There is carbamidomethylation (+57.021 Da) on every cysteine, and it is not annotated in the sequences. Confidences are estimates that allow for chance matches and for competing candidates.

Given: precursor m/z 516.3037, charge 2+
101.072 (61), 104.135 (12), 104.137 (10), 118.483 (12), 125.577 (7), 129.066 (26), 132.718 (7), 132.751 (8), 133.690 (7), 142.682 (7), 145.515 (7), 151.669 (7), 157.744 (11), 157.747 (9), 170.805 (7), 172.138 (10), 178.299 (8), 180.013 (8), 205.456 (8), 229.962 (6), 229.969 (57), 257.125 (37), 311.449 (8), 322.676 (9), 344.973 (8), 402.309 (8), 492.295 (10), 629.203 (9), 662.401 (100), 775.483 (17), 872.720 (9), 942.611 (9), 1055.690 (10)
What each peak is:
m/z 492.295: y(4)
m/z 662.401: y(6) +GL
m/z 775.483: y(7) +L
m/z 129.066: b(2) +GA
m/z 257.125: b(3) +Q
m/z 101.072: a(2)
Sequences that fit:
1. GAQLGLVAFR [90%]
Modified residues: none
Monoisotopic mass: 1030.5924 Da
Mass error: +0.5 ppm
Share of listed intensity explained: 48%
Backbone bonds with an ion: 4 of 9
From protein: Mitochondrial chaperone BCS1 (Bcs1l, Q9CZP5)
Measured neutral mass: 1030.593 Da
Order not shown by the fragments: G1-A2, G5-L6, V7-R10

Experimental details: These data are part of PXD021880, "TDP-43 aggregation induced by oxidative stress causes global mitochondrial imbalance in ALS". Taxonomy: Mus musculus. The peptides result from digestion with trypsin. Instrument: Q Exactive HF. The peak lists were processed by MaxQuant, which moves fragments of known charge to their 1+ m/z.